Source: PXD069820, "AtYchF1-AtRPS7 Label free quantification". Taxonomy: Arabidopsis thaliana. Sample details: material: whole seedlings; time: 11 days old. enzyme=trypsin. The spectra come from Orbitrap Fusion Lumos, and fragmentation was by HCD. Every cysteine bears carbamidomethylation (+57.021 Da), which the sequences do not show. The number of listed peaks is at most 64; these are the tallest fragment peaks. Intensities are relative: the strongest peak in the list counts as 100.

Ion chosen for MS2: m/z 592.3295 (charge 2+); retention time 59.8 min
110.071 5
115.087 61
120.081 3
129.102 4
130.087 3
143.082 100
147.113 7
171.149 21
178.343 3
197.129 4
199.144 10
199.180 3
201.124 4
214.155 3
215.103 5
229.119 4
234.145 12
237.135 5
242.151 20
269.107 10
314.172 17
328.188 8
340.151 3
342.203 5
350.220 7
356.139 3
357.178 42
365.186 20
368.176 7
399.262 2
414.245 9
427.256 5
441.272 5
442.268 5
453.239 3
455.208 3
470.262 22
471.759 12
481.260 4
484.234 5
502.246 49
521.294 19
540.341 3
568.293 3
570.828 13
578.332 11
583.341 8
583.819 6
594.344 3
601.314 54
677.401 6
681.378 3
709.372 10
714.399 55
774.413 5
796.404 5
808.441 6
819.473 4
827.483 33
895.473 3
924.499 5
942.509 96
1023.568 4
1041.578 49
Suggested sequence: [Carbamyl]-VVDLIVHMSK (leaning)
Measured neutral mass: 1182.644 Da
Assigned peaks: imm H at 110.071, a1 at 115.087, y1-H2O at 129.102, y1-NH3 at 130.087, b1 at 143.082, y1 at 147.113, int(DL-CO) at 201.124, a2 at 214.155, int(VD) at 215.103, int(DL) at 229.119, y2 at 234.145, int(VH) at 237.135, b2 at 242.151, int(HM) at 269.107, int(VDL) at 328.188, int(DLI) at 342.203, int(IVH) at 350.220, int(HMS) at 356.139, b3 at 357.178, y3 at 365.186, int(VHM) at 368.176, y7^2 at 414.245, int(VDLI) at 441.272, a4 at 442.268, int(VHMS) at 455.208, b4 at 470.262, y8^2 at 471.759, int(IVHM) at 481.260, y4-H2O at 484.234, y4 at 502.246, y9^2 at 521.294, b5 at 583.341, precursor-NH3^2 at 583.819, y5 at 601.314, y6 at 714.399, b7 at 819.473, y7 at 827.483, y8-H2O at 924.499, y8 at 942.509, y9-H2O at 1023.568, y9 at 1041.578